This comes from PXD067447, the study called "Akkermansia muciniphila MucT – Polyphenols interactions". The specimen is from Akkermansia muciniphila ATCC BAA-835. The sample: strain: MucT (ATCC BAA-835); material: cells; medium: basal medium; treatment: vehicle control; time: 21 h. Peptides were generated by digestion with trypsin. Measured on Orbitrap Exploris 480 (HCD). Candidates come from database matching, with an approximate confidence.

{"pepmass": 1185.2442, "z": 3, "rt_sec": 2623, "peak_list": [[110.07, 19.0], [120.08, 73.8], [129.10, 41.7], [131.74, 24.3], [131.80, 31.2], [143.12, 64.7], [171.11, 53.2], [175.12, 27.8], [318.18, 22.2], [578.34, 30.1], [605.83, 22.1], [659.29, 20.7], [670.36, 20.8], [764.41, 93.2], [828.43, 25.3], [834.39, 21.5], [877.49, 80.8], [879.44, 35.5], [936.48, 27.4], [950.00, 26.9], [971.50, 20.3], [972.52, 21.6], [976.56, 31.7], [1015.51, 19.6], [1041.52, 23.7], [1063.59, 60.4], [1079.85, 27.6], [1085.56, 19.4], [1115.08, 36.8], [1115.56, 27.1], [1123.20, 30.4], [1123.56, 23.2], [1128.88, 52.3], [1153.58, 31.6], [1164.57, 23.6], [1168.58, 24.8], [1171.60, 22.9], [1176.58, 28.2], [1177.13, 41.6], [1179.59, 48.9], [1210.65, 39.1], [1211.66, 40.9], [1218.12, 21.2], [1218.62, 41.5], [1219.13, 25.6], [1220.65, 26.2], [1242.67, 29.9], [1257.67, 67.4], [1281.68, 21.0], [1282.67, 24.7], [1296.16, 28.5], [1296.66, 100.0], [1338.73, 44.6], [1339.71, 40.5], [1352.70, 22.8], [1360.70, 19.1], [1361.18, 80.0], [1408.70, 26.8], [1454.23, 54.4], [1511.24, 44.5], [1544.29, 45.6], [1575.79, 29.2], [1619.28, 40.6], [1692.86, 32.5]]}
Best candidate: AVFSENWEGVEHLNALGSGSMGAFSVLGEKFQR 99%
Calculated mass: 3552.7096 Da
Matched intensity: 43%
Backbone bonds with an ion: 17 of 32
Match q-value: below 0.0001
Species: Akkermansia muciniphila
Measured neutral mass: 3552.711 Da
Peak identities:
- 175.12: y1
- 578.34: y4
- 764.41: y6
- 877.49: y7
- 976.56: y8
- 1063.59: y9
- 1210.65: y10
- 605.83: y10++
- 1281.68: y11
- 1338.73: y12
- 879.44: y17++
- 971.50: y19++
- 1153.58: y22++
- 1218.12: y23++
- 1296.16: y25++
- 1360.70: y26++
- 171.11: b2
- 318.18: b3
- 834.39: b7
- 143.12: a2
- 1179.59: prec-NH3+++
- 110.07: H immonium
- 120.08: F immonium
- 1211.66: y10 isotope
- 1218.62: y23++ isotope